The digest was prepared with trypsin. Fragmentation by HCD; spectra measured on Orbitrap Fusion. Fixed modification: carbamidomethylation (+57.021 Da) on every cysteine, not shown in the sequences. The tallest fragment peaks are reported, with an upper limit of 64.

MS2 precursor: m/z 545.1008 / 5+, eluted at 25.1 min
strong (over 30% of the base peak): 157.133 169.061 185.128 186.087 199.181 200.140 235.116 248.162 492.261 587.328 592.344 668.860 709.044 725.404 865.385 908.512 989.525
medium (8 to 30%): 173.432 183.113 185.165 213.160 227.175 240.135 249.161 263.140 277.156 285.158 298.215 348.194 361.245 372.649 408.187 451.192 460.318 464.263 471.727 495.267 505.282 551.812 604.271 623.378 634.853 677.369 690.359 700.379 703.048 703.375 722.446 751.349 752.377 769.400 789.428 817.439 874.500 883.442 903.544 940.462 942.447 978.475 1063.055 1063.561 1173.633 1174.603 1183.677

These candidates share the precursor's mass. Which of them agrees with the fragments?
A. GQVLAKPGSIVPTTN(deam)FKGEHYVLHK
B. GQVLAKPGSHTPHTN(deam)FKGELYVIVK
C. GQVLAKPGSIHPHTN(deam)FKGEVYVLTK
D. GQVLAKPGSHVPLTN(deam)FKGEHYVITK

C. How many b and y ions match? 4 for A, 6 for B, 14 for C and 10 for D.

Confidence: 98%
What each peak is:
169.061,b(2)-NH3
186.087,b(2)
248.162,y(2)
285.158,b(3)
361.245,y(3)
451.192,int(PHTN(deam))
460.318,y(4)
492.261,int(PGSIH)
592.344,y(10)++
623.378,y(5)
700.379,y(12)++
709.044,y(19)+++
722.446,y(6)
817.439,y(14)++
908.512,y(8)
1063.055,y(19)++
1063.561,y(19)++ 13C
1183.677,y(10)